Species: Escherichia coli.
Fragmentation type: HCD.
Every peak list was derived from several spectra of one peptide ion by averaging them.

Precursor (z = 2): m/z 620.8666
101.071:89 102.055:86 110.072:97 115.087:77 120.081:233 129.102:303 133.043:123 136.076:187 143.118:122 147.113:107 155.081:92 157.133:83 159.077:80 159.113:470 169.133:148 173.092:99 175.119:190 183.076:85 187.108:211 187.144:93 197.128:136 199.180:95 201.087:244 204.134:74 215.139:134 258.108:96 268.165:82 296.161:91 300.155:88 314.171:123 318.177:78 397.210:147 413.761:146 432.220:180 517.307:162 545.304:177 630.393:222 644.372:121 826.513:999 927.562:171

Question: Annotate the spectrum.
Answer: 175.119 y1, 517.307 y5, 630.393 y6, 826.513 y8, 413.761 y8++, 927.562 y9, 201.087 b2, 314.171 b3, 183.076 b2-H2O, 296.161 b3-H2O, 397.210 b4-H2O, 102.055 a1, 173.092 a2, 159.077 int AS, 169.133 int PV-CO, 187.144 int LT-CO, 197.128 int PV, 215.139 int LT

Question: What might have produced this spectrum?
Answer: EALTPVLAASLR
How sure: high, 99%

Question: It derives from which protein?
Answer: Nitrate/nitrite response regulator protein NarL (narL, P0AF28), residues 132 to 143.

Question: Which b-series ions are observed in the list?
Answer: b2 and b3.